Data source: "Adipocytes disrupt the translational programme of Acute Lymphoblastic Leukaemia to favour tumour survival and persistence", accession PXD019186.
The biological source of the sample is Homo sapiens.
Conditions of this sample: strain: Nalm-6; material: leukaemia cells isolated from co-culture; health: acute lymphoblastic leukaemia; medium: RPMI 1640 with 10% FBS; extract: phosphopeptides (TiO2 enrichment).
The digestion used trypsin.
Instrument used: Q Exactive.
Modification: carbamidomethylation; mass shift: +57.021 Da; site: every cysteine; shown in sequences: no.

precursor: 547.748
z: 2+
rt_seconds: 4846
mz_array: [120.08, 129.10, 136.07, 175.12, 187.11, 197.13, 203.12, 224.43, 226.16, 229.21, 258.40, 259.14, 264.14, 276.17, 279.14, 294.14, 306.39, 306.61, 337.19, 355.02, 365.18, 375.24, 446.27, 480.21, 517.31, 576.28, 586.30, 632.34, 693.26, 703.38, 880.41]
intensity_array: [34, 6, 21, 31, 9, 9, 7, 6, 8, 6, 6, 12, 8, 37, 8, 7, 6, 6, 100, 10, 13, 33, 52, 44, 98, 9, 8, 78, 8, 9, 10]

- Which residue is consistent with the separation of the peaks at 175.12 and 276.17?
  It works out to 101.05, which fits threonine (T) (residue mass 101.05).

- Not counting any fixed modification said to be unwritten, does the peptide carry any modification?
  Yes, this peptide carries cyclisation to pyroglutamate on the N-terminus and phosphorylation on S3.

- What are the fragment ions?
  y1 (175.12), y2 (276.17), y3 (375.24), y4 (446.27), y5 (517.31), y6 (632.34), y7 (703.38), y2-NH3 (259.14), b3-H3PO4 (294.14), b4-H3PO4 (365.18), b5-H3PO4 (480.21), a2 (197.13)

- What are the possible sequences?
  [-17.0265]-QLS[+79.9663]ADAAVTR
Probability correct: 99%
Could also be: n/a

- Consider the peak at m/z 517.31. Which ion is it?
  Ion: y5. m/z: 517.31. Corresponds to the last 5 residues (AAVTR), charge 1+.

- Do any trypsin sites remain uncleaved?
  Missed cleavages: none.